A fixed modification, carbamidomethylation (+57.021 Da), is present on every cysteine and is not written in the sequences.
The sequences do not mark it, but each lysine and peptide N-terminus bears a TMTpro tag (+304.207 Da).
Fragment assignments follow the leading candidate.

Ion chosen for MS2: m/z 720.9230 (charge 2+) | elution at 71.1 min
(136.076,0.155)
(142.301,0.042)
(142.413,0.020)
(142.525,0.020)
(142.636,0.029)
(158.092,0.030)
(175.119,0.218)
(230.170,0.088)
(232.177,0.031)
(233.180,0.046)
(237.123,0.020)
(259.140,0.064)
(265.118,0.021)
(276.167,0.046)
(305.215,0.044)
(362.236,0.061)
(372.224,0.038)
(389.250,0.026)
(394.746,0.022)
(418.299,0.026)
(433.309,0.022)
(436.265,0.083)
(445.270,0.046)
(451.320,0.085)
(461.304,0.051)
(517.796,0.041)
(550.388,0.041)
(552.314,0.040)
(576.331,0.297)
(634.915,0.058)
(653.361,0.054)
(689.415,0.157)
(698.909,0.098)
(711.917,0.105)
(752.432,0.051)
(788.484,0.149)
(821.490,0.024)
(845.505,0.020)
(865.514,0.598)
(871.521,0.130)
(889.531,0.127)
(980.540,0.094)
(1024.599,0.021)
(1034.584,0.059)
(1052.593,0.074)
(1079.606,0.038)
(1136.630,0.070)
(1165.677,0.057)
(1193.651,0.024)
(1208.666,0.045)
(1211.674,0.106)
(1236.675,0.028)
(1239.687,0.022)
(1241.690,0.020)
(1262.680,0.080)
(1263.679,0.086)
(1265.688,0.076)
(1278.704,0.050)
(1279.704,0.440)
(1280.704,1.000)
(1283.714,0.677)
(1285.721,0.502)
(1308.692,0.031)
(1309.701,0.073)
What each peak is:
175.119  y1+
276.167  y2+
389.250  y3+
552.314  y4+
653.361  y5+
752.432  y6+
865.514  y7+
980.540  y8+
1079.606  y9+
362.236  b1+
461.304  b2+
576.331  b3+
689.415  b4+
788.484  b5+
889.531  b6+
1052.593  b7+
1165.677  b8+
158.092  y1-NH3+
259.140  y2-NH3+
372.224  y3-NH3+
871.521  b6-H2O+
1034.584  b7-H2O+
433.309  a2+
1024.599  a7+
711.917  parent-H2O++
136.076  imm Y
305.215  whole tag
Interpretation: GVDLVTYITR (confidence 99%)
Elemental formula: C59[13C]7H110N14[15N]2O19; Precursor error: +0.4 ppm; Explained intensity: 40%; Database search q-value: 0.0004; Species: Mus musculus; Observed mass: 1439.831 Da; Cleavage: one end was not made by the enzyme

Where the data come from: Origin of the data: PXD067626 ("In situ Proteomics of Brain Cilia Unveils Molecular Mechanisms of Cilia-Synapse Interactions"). The sample was obtained from Mus musculus. Protease: trypsin. Ions fragmented via HCD.